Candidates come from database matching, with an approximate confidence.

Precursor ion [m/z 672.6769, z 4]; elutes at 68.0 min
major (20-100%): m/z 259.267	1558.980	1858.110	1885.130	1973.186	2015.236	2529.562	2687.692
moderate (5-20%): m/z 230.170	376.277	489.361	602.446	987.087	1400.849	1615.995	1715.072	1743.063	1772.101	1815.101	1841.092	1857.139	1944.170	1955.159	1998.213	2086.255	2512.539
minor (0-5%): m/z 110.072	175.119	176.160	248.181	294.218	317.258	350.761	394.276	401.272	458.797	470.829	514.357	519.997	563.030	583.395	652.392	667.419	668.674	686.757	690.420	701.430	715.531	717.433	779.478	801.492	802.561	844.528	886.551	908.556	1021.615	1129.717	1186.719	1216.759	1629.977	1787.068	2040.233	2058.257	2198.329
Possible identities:
* (tmt)-K(tmt)LSEGIK(tmt)N(deam)GVGNSILIK(tmt)	good, 95%
Modifications: a TMT 6/10/11-plex tag on the N-terminus, a TMT 6/10/11-plex tag on K1, a TMT 6/10/11-plex tag on K7, deamidation on N8 and a TMT 6/10/11-plex tag on K17
Error: +0.6 ppm
Intensity explained: 37%
Cleavages seen: 13 of 16
Source protein: Enolase (eno, P37869)
Taxon: Bacillus subtilis
Observed mass: 2686.678 Da
Order not shown by the fragments: G5-N8
Assigned peaks: y1 at 376.277; y2 at 489.361; y3 at 602.446; y4 at 715.531; y5 at 802.561; y9 at 1129.717; b1++ at 294.218; b2++ at 350.761; b3++ at 394.276; b4++ at 458.797; b8 at 1558.980; b9 at 1615.995; b10 at 1715.072; b11 at 1772.101; b11++ at 886.551; b13 at 1973.186; b13++ at 987.087; b14 at 2086.255; b13-H2O at 1955.159; a14 at 2058.257; p at 2687.692; cleaved tag at 230.170

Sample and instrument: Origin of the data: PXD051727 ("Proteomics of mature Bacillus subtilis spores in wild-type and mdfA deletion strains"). The origin of the sample is Bacillus subtilis PY79. Experimental condition: strain: PY79; material: mature spores; extract: high pH reversed-phase peptide fraction; fraction: 7. Peptides were produced with trypsin as the protease. Instrument for these spectra: Orbitrap Fusion.